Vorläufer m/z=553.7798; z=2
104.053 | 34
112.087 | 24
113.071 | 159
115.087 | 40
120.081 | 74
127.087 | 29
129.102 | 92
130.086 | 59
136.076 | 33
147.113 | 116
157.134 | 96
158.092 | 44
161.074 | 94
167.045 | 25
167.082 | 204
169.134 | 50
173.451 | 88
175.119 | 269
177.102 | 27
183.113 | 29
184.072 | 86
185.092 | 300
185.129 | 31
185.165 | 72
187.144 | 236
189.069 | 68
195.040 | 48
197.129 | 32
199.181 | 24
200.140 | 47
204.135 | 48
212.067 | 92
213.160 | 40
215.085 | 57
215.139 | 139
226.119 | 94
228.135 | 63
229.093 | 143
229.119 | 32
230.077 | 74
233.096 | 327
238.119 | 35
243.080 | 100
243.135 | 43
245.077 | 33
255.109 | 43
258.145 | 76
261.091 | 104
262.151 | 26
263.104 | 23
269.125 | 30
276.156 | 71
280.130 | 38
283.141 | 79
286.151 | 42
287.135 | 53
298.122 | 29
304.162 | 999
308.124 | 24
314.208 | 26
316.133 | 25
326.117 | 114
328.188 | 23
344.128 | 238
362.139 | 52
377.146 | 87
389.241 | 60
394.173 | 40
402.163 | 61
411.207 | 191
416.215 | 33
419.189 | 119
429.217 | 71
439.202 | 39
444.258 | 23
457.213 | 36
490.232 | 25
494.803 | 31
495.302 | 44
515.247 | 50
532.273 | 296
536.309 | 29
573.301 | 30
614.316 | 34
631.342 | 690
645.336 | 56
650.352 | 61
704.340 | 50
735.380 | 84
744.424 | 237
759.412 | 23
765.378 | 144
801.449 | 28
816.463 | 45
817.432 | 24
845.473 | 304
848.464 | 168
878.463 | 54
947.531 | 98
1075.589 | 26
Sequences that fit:
#1 NNIDNFLEK 0.90
Elemental formula: C48H75N13O17; Calculated mass: 1105.5404 Da; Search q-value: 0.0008; From protein: Endonuclease GajA/Old nuclease/RecF-like AAA domain-containing protein (HMPREF0397_1965, D5RFI0); Residues: 63-71; Taxon: Fusobacterium nucleatum
Annotation: imm(F) 120.081; y1-H2O 129.102; y1-NH3 130.086; y1 147.113; b2-NH3 212.067; b2 229.093; y2-H2O 258.145; y2 276.156; y3 389.241; y4 536.309; y5 650.352; y6 765.378; y7 878.463
Likely interfering peptide: EMTIVLDER, 2+, precursor 553.28. Ions: y1 175.119; b2 261.091; y2 304.162; b3 362.139; y3 419.189; y4 532.273; y5 631.342; y6 744.424; y7 845.473

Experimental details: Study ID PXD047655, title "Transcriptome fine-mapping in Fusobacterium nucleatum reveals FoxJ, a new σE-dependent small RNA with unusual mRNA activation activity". Sample species: Fusobacterium nucleatum subsp. nucleatum ATCC 23726. Conditions of this sample: strain: ATCC 23726; material: cells; genome: NZ_CP028109.1. Digested with trypsin. These are HCD spectra acquired on Orbitrap Fusion.